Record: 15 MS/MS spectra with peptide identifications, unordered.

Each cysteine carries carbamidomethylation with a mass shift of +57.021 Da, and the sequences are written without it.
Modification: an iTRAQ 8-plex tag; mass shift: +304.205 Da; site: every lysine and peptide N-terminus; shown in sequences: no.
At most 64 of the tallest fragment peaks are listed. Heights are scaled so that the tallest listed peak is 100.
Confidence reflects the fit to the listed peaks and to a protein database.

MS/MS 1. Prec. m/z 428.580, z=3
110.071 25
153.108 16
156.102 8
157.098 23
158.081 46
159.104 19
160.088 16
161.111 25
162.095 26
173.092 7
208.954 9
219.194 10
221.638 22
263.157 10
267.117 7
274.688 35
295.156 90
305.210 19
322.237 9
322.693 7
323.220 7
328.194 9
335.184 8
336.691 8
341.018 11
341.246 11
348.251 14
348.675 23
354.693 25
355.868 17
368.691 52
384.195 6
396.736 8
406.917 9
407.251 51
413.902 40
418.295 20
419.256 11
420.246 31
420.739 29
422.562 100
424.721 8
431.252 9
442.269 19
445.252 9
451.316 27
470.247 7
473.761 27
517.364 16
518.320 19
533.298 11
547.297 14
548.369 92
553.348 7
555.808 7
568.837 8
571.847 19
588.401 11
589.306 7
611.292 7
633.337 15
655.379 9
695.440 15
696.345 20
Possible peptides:
- LVAPEHGTR: 85%
Ions assigned:
| m/z | ion |
|---|---|
| 470.247 | y4+ |
| 696.345 | y6+ |
| 348.675 | y6++ |
| 384.195 | y7++ |
| 418.295 | b1+ |
| 517.364 | b2+ |
| 588.401 | b3+ |
| 424.721 | y8-H2O++ |
| 110.071 | imm H |
| 305.210 | tag ion |

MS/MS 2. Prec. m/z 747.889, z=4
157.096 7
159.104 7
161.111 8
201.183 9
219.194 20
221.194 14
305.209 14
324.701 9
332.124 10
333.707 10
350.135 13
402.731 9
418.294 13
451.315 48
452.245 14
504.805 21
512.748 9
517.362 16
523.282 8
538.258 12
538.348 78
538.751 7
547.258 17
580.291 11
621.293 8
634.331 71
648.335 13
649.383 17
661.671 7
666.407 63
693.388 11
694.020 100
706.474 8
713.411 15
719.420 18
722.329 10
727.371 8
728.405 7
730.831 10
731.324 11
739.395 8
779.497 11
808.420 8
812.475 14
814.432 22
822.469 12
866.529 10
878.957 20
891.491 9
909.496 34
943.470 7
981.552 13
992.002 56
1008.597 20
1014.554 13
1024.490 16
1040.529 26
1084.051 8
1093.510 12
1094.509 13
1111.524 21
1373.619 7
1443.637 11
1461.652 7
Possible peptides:
- LVGTM[Oxidation]SPPEEGDSAEIYVEGKR: 90%
Ions assigned:
| m/z | ion |
|---|---|
| 649.383 | y8++ |
| 728.405 | y10++ |
| 814.432 | y12++ |
| 878.957 | y13++ |
| 943.470 | y14++ |
| 992.002 | y15++ |
| 661.671 | y15+++ |
| 1040.529 | y16++ |
| 694.020 | y16+++ |
| 1084.051 | y17++ |
| 418.294 | b1+ |
| 517.362 | b2+ |
| 822.469 | b5+ |
| 909.496 | b6+ |
| 891.491 | b6-H2O+ |

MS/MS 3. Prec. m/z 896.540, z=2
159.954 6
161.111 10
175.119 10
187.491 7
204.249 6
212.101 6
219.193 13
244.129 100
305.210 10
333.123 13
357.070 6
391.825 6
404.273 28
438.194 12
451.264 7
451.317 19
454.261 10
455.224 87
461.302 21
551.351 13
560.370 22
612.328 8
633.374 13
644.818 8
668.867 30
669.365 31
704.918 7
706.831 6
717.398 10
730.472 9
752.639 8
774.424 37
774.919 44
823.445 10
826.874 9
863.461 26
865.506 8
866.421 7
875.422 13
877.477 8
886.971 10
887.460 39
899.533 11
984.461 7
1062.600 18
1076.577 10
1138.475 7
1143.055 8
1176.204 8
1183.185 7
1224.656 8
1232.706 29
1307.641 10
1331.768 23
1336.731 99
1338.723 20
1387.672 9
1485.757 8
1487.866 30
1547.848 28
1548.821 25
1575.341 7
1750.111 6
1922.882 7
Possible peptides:
- GVVGLYSGLGPTLVR: 90%
Ions assigned:
| m/z | ion |
|---|---|
| 175.119 | y1+ |
| 899.533 | y9+ |
| 1062.600 | y10+ |
| 1232.706 | y12+ |
| 1331.768 | y13+ |
| 461.302 | b2+ |
| 560.370 | b3+ |
| 730.472 | b5+ |
| 305.210 | tag ion |

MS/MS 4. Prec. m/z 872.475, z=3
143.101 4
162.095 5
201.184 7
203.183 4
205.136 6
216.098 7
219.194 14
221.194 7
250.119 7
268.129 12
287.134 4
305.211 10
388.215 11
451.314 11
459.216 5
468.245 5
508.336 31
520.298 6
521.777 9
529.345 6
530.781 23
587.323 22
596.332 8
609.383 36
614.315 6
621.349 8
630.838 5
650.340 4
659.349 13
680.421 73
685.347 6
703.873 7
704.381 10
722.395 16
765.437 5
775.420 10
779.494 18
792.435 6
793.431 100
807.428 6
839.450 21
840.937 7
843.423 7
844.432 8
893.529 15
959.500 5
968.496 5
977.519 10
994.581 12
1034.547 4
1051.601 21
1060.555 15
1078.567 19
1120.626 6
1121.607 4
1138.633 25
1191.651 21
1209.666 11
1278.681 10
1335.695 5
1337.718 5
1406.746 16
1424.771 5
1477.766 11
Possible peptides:
- SQTTAPSTLSGAASGTNVATGK: 99%
Ions assigned:
| m/z | ion |
|---|---|
| 451.314 | y1+ |
| 508.336 | y2+ |
| 609.383 | y3+ |
| 680.421 | y4+ |
| 779.494 | y5+ |
| 893.529 | y6+ |
| 994.581 | y7+ |
| 1051.601 | y8+ |
| 1138.633 | y9+ |
| 1209.666 | y10+ |
| 1337.718 | y12+ |
| 1424.771 | y13+ |
| 520.298 | b2+ |
| 621.349 | b3+ |
| 722.395 | b4+ |
| 793.431 | b5+ |
| 977.519 | b7+ |
| 1078.567 | b8+ |
| 1191.651 | b9+ |
| 1278.681 | b10+ |
| 1335.695 | b11+ |
| 1406.746 | b12+ |
| 1477.766 | b13+ |
| 1120.626 | y9-H2O+ |
| 1121.607 | y9-NH3+ |
| 596.332 | y10-H2O++ |
| 703.873 | y13-H2O++ |
| 704.381 | b4-H2O+ |
| 775.420 | b5-H2O+ |
| 959.500 | b7-H2O+ |
| 1060.555 | b8-H2O+ |
| 765.437 | a5+ |
| 216.098 | internal-TN |
| 287.134 | internal-SGAA |
| 305.211 | tag ion |

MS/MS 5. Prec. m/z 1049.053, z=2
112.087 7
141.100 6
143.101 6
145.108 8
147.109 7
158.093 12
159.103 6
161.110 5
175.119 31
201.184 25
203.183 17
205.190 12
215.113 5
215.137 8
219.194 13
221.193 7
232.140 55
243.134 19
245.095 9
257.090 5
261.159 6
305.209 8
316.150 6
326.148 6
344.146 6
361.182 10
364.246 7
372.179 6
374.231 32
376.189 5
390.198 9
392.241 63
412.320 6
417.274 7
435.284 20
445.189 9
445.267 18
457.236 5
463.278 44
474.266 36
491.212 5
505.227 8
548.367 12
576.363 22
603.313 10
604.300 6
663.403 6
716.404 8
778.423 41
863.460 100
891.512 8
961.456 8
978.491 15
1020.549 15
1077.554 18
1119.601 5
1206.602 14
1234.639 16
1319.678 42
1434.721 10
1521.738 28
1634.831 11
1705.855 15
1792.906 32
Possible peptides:
- SAISDIEVDFIELEGR: 99%
Ions assigned:
| m/z | ion |
|---|---|
| 175.119 | y1+ |
| 232.140 | y2+ |
| 361.182 | y3+ |
| 474.266 | y4+ |
| 603.313 | y5+ |
| 716.404 | y6+ |
| 863.460 | y7+ |
| 978.491 | y8+ |
| 1077.554 | y9+ |
| 1206.602 | y10+ |
| 1319.678 | y11+ |
| 1434.721 | y12+ |
| 1521.738 | y13+ |
| 1634.831 | y14+ |
| 1705.855 | y15+ |
| 392.241 | b1+ |
| 463.278 | b2+ |
| 576.363 | b3+ |
| 663.403 | b4+ |
| 778.423 | b5+ |
| 891.512 | b6+ |
| 1020.549 | b7+ |
| 1119.601 | b8+ |
| 1234.639 | b9+ |
| 158.093 | y1-NH3+ |
| 215.113 | y2-NH3+ |
| 457.236 | y4-NH3+ |
| 961.456 | y8-NH3+ |
| 445.267 | b2-H2O+ |
| 364.246 | a1+ |
| 435.284 | a2+ |
| 548.367 | a3+ |
| 215.137 | internal-IE-CO |
| 243.134 | internal-IE |
| 261.159 | internal-FI |
| 316.150 | internal-ISD |
| 344.146 | internal-EVD |
| 376.189 | internal-DFI |
| 445.189 | internal-SDIE |
| 491.212 | internal-EVDF |
| 505.227 | internal-DFIE |
| 112.087 | imm R-NH3 |

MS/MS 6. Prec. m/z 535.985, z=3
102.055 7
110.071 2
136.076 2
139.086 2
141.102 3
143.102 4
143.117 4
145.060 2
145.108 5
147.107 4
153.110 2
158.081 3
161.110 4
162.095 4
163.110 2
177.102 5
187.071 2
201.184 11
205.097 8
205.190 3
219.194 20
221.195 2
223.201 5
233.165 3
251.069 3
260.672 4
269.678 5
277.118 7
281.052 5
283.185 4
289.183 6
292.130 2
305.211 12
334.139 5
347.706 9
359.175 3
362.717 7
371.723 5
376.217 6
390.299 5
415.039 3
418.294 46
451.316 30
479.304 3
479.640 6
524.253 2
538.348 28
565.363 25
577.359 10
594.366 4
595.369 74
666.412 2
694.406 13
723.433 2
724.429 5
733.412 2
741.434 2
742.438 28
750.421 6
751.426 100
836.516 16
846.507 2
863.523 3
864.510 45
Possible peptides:
- LFEGLFGSK: 99%
Ions assigned:
| m/z | ion |
|---|---|
| 451.316 | y1+ |
| 538.348 | y2+ |
| 269.678 | y2++ |
| 595.369 | y3+ |
| 742.438 | y4+ |
| 371.723 | y4++ |
| 418.294 | b1+ |
| 565.363 | b2+ |
| 694.406 | b3+ |
| 751.426 | b4+ |
| 864.510 | b5+ |
| 260.672 | y2-H2O++ |
| 577.359 | y3-H2O+ |
| 289.183 | y3-H2O++ |
| 724.429 | y4-H2O+ |
| 362.717 | y4-H2O++ |
| 733.412 | b4-H2O+ |
| 846.507 | b5-H2O+ |
| 390.299 | a1+ |
| 666.412 | a3+ |
| 723.433 | a4+ |
| 836.516 | a5+ |
| 145.060 | internal-GS |
| 177.102 | internal-FG-CO |
| 187.071 | internal-EG |
| 205.097 | internal-FG |
| 277.118 | internal-FE |
| 292.130 | internal-FGS |
| 334.139 | internal-FEG |
| 102.055 | imm E |
| 305.211 | tag ion |

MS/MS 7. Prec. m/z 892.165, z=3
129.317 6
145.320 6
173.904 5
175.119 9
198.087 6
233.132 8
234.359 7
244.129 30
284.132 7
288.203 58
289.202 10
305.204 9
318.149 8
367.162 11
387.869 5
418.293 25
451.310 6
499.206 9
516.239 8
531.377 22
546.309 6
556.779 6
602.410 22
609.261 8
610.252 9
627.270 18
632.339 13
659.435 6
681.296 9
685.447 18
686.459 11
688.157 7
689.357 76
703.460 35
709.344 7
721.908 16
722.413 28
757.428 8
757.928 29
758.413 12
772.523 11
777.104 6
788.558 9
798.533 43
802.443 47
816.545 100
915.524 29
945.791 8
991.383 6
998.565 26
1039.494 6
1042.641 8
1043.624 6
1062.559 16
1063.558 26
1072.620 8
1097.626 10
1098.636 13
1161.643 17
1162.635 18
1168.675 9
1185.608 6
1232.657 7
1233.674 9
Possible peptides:
- LIATIPEGTNQAVM[Oxidation]LIGSAADLR: 99%
Ions assigned:
| m/z | ion |
|---|---|
| 175.119 | y1+ |
| 288.203 | y2+ |
| 632.339 | y6+ |
| 689.357 | y7+ |
| 802.443 | y8+ |
| 915.524 | y9+ |
| 1062.559 | y10+ |
| 1161.643 | y11+ |
| 1232.657 | y12+ |
| 418.293 | b1+ |
| 531.377 | b2+ |
| 602.410 | b3+ |
| 703.460 | b4+ |
| 816.545 | b5+ |
| 1042.641 | b7+ |
| 998.565 | y10-CH4SO+ |
| 1097.626 | y11-CH4SO+ |
| 1063.558 | y21-H2O++ |
| 685.447 | b4-H2O+ |
| 798.533 | b5-H2O+ |
| 788.558 | a5+ |
| 318.149 | internal-AVM[Oxidation] |
| 627.270 | internal-PEGTNQ |
| 1098.636 | y11-CH4SO+ iso1 |

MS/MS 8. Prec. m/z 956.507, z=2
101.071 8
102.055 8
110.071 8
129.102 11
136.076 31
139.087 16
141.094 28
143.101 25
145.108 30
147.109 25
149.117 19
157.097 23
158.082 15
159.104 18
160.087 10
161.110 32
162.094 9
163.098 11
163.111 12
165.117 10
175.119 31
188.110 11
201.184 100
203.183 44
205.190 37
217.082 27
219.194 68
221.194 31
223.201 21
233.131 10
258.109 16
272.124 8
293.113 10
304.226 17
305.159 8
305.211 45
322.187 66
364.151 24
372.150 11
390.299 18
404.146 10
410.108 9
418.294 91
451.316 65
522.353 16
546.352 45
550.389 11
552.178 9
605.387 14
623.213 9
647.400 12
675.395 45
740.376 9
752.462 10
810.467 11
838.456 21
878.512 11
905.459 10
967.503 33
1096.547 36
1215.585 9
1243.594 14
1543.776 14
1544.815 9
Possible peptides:
- LQEYEEFM[Oxidation]AK: 99%
Ions assigned:
| m/z | ion |
|---|---|
| 451.316 | y1+ |
| 522.353 | y2+ |
| 418.294 | b1+ |
| 546.352 | b2+ |
| 675.395 | b3+ |
| 838.456 | b4+ |
| 967.503 | b5+ |
| 1096.547 | b6+ |
| 605.387 | y3-CH4SO+ |
| 752.462 | y4-CH4SO+ |
| 390.299 | a1+ |
| 647.400 | a3+ |
| 810.467 | a4+ |
| 101.071 | imm Q |
| 102.055 | imm E |
| 136.076 | imm Y |
| 305.211 | tag ion |

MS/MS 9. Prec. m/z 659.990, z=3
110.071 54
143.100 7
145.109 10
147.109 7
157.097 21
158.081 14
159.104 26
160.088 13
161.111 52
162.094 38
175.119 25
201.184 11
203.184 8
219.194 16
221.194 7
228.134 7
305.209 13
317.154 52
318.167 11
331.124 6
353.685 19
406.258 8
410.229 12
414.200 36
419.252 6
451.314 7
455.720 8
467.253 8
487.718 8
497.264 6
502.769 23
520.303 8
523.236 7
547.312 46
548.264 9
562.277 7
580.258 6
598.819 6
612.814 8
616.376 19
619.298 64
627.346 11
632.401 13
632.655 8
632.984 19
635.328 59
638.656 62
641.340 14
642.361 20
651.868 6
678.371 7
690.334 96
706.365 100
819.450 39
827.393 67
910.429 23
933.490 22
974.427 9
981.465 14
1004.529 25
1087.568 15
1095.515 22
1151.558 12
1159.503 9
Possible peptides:
- TNDAINAM[Oxidation]HAGNCLR: 99%
Ions assigned:
| m/z | ion |
|---|---|
| 175.119 | y1+ |
| 562.277 | y4+ |
| 619.298 | y5+ |
| 690.334 | y6+ |
| 827.393 | y7+ |
| 414.200 | y7++ |
| 974.427 | y8+ |
| 487.718 | y8++ |
| 523.236 | y9++ |
| 1159.503 | y10+ |
| 580.258 | y10++ |
| 406.258 | b1+ |
| 520.303 | b2+ |
| 635.328 | b3+ |
| 706.365 | b4+ |
| 819.450 | b5+ |
| 933.490 | b6+ |
| 1004.529 | b7+ |
| 1151.558 | b8+ |
| 910.429 | y8-CH4SO+ |
| 455.720 | y8-CH4SO++ |
| 981.465 | y9-CH4SO+ |
| 1095.515 | y10-CH4SO+ |
| 1087.568 | b8-CH4SO+ |
| 678.371 | a4+ |
| 638.656 | precursor-CH4SO+++ |
| 228.134 | internal-IN |
| 110.071 | imm H |

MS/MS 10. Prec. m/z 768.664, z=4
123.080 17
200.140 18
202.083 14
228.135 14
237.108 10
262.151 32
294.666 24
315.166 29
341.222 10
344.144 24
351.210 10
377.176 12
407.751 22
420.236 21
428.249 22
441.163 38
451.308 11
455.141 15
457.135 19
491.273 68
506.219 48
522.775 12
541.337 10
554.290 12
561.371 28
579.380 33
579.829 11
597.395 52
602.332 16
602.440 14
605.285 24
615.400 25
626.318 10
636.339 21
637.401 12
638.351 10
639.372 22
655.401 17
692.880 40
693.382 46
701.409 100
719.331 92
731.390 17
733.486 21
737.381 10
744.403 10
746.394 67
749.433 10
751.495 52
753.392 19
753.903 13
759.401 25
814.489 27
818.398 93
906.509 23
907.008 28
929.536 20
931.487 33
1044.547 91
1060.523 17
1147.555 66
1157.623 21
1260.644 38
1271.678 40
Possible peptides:
- DAPLLDDLNILSNILSEIVNVEDSR: 99%
Ions assigned:
| m/z | ion |
|---|---|
| 262.151 | y2+ |
| 377.176 | y3+ |
| 506.219 | y4+ |
| 605.285 | y5+ |
| 719.331 | y6+ |
| 818.398 | y7+ |
| 931.487 | y8+ |
| 1060.523 | y9+ |
| 1147.555 | y10+ |
| 1260.644 | y11+ |
| 420.236 | b1+ |
| 491.273 | b2+ |
| 701.409 | b4+ |
| 814.489 | b5+ |
| 929.536 | b6+ |
| 1044.547 | b7+ |
| 1157.623 | b8+ |
| 1271.678 | b9+ |
| 200.140 | internal-LN-CO |
| 202.083 | internal-SN |
| 228.135 | internal-LN |
| 315.166 | internal-LSN |
| 344.144 | internal-LDD |
| 428.249 | internal-NILS |

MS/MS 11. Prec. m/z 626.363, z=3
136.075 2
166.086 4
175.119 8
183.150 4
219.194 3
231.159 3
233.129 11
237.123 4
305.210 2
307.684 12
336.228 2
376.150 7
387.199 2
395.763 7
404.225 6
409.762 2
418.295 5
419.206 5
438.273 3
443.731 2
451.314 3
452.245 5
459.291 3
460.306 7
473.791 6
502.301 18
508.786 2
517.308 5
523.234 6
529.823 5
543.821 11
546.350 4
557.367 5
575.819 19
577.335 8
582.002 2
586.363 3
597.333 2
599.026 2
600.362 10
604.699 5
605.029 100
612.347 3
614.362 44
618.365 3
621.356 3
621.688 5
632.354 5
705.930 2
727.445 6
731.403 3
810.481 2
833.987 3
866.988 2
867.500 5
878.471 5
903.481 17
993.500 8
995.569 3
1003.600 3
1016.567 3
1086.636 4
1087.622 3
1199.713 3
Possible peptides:
- RIPFGAGM[Oxidation]LPIGTAR: 99%
Ions assigned:
| m/z | ion |
|---|---|
| 175.119 | y1+ |
| 404.225 | y4+ |
| 517.308 | y5+ |
| 614.362 | y6+ |
| 307.684 | y6++ |
| 727.445 | y7+ |
| 231.159 | b1++ |
| 336.228 | b3++ |
| 409.762 | b4++ |
| 438.273 | b5++ |
| 473.791 | b6++ |
| 1003.600 | b7+ |
| 502.301 | b7++ |
| 575.819 | b8++ |
| 387.199 | y4-NH3+ |
| 597.333 | y6-NH3+ |
| 810.481 | y8-CH4SO+ |
| 867.500 | y9-CH4SO+ |
| 557.367 | b2-NH3+ |
| 1086.636 | b8-CH4SO+ |
| 1199.713 | b9-CH4SO+ |
| 605.029 | precursor-CH4SO+++ |
| 305.210 | tag ion |

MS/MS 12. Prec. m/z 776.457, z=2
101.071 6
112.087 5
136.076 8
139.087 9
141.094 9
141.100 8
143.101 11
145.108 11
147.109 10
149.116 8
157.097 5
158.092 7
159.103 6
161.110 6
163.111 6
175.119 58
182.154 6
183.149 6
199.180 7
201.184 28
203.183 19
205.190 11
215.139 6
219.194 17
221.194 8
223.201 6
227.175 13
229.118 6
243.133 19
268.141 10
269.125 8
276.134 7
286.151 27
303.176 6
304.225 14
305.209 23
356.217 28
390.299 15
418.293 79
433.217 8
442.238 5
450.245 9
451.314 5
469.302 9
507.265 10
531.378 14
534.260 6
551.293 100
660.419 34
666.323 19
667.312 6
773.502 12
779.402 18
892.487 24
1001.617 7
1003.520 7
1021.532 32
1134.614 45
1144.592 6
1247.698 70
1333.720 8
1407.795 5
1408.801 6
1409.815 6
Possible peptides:
- LIEIIDTFQR: 99%
Ions assigned:
| m/z | ion |
|---|---|
| 175.119 | y1+ |
| 303.176 | y2+ |
| 450.245 | y3+ |
| 551.293 | y4+ |
| 666.323 | y5+ |
| 779.402 | y6+ |
| 892.487 | y7+ |
| 1021.532 | y8+ |
| 1134.614 | y9+ |
| 418.293 | b1+ |
| 531.378 | b2+ |
| 660.419 | b3+ |
| 773.502 | b4+ |
| 1001.617 | b6+ |
| 158.092 | y1-NH3+ |
| 286.151 | y2-NH3+ |
| 433.217 | y3-NH3+ |
| 534.260 | y4-NH3+ |
| 1003.520 | y8-H2O+ |
| 390.299 | a1+ |
| 199.180 | internal-II-CO |
| 215.139 | internal-IE-CO |
| 227.175 | internal-II |
| 229.118 | internal-ID |
| 243.133 | internal-IE |
| 276.134 | internal-FQ |
| 356.217 | internal-IEI |
| 469.302 | internal-IEII |
| 101.071 | imm Q |
| 112.087 | imm R-NH3 |

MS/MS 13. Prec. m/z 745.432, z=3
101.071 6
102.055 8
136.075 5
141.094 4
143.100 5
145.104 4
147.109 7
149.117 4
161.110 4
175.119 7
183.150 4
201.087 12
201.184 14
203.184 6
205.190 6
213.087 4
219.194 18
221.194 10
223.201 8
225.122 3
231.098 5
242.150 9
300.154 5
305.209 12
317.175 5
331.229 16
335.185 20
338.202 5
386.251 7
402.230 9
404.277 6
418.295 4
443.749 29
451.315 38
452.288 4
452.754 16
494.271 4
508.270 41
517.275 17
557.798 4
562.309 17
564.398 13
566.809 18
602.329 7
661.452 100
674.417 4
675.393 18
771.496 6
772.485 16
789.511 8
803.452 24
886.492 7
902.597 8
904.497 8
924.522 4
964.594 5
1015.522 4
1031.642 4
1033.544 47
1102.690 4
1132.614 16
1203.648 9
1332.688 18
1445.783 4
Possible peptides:
- GAELQTEVAELQPLK: 99%
Ions assigned:
| m/z | ion |
|---|---|
| 451.315 | y1+ |
| 564.398 | y2+ |
| 661.452 | y3+ |
| 331.229 | y3++ |
| 789.511 | y4+ |
| 902.597 | y5+ |
| 1031.642 | y6+ |
| 1102.690 | y7+ |
| 562.309 | b3+ |
| 675.393 | b4+ |
| 803.452 | b5+ |
| 904.497 | b6+ |
| 1033.544 | b7+ |
| 1132.614 | b8+ |
| 1203.648 | b9+ |
| 1332.688 | b10+ |
| 1445.783 | b11+ |
| 771.496 | y4-H2O+ |
| 772.485 | y4-NH3+ |
| 886.492 | b6-H2O+ |
| 1015.522 | b7-H2O+ |
| 201.087 | internal-AE |
| 213.087 | internal-TE-H2O |
| 231.098 | internal-TE |
| 242.150 | internal-LQ |
| 300.154 | internal-EVA |
| 452.288 | internal-LQPL |
| 101.071 | imm Q |
| 102.055 | imm E |
| 305.209 | tag ion |

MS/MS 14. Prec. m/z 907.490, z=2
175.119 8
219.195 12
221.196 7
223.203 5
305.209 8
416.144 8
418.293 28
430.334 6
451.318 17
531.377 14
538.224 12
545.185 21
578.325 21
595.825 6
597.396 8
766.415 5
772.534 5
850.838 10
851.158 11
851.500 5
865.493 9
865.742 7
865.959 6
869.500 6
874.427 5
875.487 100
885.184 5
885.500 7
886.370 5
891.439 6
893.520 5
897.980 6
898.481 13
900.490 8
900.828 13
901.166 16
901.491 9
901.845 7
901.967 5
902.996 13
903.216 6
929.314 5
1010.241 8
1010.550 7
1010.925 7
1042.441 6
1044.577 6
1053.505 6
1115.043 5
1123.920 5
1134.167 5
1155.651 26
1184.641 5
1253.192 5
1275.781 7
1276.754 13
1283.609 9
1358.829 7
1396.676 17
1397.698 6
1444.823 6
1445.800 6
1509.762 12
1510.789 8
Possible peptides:
- ILGAILFEDTM[Oxidation]DR: 90%
Ions assigned:
| m/z | ion |
|---|---|
| 175.119 | y1+ |
| 538.224 | y4+ |
| 1042.441 | y8+ |
| 1283.609 | y11+ |
| 1396.676 | y12+ |
| 418.293 | b1+ |
| 531.377 | b2+ |
| 772.534 | b5+ |
| 1276.754 | b9+ |
| 875.487 | precursor-CH4SO++ |
| 898.481 | precursor-H2O++ |

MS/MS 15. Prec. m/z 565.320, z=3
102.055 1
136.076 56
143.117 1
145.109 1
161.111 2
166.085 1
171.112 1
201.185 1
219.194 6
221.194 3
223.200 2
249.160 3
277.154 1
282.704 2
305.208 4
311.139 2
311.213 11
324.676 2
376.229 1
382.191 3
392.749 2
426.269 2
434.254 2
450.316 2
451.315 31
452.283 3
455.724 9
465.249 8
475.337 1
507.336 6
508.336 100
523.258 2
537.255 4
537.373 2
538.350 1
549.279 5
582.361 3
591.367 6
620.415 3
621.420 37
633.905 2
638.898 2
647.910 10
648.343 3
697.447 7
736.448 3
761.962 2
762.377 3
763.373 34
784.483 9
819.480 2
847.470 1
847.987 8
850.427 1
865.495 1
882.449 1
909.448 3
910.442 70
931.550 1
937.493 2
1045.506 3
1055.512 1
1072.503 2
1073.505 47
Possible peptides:
- EDVDFYLGK: 90%
Ions assigned:
| m/z | ion |
|---|---|
| 451.315 | y1+ |
| 508.336 | y2+ |
| 621.420 | y3+ |
| 311.213 | y3++ |
| 784.483 | y4+ |
| 392.749 | y4++ |
| 931.550 | y5+ |
| 434.254 | b1+ |
| 549.279 | b2+ |
| 648.343 | b3+ |
| 763.373 | b4+ |
| 910.442 | b5+ |
| 1073.505 | b6+ |
| 882.449 | a5+ |
| 1045.506 | a6+ |
| 143.117 | internal-LG-CO |
| 171.112 | internal-LG |
| 249.160 | internal-YL-CO |
| 277.154 | internal-YL |
| 311.139 | internal-FY |
| 102.055 | imm E |
| 136.076 | imm Y |

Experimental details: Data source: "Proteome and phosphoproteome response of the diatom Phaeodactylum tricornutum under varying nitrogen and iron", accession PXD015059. The sample material stems from Phaeodactylum tricornutum. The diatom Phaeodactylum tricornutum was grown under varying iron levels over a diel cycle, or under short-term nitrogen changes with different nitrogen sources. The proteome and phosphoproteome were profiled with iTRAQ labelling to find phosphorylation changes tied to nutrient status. The digestion used trypsin. Instrument for these spectra: LTQ Orbitrap Velos.